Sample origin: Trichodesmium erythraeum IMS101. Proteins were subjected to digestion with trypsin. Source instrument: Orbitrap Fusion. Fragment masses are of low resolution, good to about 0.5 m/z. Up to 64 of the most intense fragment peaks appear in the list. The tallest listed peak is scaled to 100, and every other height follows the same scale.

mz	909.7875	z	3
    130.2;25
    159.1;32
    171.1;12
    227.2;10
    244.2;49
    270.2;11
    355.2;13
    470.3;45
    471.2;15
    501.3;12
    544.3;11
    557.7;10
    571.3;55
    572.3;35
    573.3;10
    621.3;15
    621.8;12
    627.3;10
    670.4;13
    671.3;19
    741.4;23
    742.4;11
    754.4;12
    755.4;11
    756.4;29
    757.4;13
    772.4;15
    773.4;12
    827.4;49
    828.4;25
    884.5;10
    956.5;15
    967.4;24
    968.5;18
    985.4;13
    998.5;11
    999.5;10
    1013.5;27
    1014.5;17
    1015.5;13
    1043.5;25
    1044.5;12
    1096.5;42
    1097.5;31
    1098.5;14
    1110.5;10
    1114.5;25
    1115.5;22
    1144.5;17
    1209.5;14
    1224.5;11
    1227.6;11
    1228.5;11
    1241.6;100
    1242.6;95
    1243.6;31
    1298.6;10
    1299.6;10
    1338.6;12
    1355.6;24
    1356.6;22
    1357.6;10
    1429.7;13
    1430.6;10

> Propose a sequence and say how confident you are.
VLHGGYEAWTLAGMPTSSQAVTPEPK
Posterior probability: 99%

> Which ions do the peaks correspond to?
y2 = 244.2, y4 = 470.3, y5 = 571.3, y6 = 670.4, y7 = 741.4, y9 = 956.5, y10 = 1043.5, y11 = 1144.5, y12 = 1241.6, y12^2+ = 621.3, y14 = 1429.7, b6 = 627.3, b7 = 756.4, b8 = 827.4, b9 = 1013.5, b10 = 1114.5, b10^2+ = 557.7, b11 = 1227.6, b12 = 1298.6, b13 = 1355.6, y2-NH3 = 227.2, y3-H2O = 355.2, b10-H2O = 1096.5, b11-H2O = 1209.5, imm(W) = 159.1, y4 iso1 = 471.2, y7 iso1 = 742.4, b7 iso1 = 757.4, b8 iso1 = 828.4, b9 iso1 = 1014.5, y10 iso1 = 1044.5, b10-H2O iso1 = 1097.5, b10 iso1 = 1115.5, b11 iso1 = 1228.5, b12 iso1 = 1299.6, b13 iso1 = 1356.6, y14 iso1 = 1430.6

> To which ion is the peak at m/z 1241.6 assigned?
m/z: 1241.6 | Ion: y12 | Description: the last 12 residues (PTSSQAVTPEPK), charge 1+

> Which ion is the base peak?
The signal at m/z 1241.6 corresponds to y12, namely the last 12 residues (PTSSQAVTPEPK), charge 1+.

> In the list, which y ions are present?
y2, y4, y5, y6, y7, y9, y10, y11, y12 and y14.

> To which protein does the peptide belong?
thiosulfate sulfurtransferase (Tery_4532, Q10W62), residues 125 to 150.